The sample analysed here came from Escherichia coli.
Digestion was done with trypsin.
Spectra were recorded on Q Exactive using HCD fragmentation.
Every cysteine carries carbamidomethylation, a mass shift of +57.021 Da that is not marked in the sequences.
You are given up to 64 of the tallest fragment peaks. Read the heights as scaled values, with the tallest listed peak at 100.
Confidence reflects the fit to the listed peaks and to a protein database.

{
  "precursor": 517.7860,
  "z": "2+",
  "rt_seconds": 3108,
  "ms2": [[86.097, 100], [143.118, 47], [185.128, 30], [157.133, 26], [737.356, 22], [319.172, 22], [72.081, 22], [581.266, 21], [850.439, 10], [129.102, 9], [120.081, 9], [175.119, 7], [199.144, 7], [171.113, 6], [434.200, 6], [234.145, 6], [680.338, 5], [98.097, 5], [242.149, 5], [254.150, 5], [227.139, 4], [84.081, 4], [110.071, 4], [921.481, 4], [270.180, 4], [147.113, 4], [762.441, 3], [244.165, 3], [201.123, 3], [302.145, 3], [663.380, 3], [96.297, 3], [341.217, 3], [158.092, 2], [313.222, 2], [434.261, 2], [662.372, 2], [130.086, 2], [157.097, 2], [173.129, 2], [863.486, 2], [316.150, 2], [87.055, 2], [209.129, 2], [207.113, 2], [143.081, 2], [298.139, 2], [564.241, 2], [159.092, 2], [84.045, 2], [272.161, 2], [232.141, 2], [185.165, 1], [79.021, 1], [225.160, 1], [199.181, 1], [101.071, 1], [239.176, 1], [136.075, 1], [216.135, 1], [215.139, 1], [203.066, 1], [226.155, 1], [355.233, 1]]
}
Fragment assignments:
- y1, 175.119
- y2, 232.141
- y3, 319.172
- y4, 434.200
- y5, 581.266
- y6, 680.338
- y7, 737.356
- y8, 850.439
- y9, 921.481
- b2, 185.128
- b4, 355.233
- y1-NH3, 158.092
- y3-NH3, 302.145
- y5-NH3, 564.241
- a2, 157.133
- int GV-CO, 129.102
- int LG-CO, 143.118
- int GV, 157.097
- int LG, 171.113
- int DS, 203.066
- int ALG, 242.149
- int LGV, 270.180
- int ALGV, 341.217
- immonium V, 72.081
- immonium L/I, 86.097
- immonium F, 120.081
Top hit: IALGVFDSGR
P(correct): 99%
Next best: none
Modifications: none
Elemental formula: C46H75N13O14
Theoretical neutral mass: 1033.5556 Da
Intensity explained: 79%
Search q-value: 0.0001
Observed mass: 1033.557 Da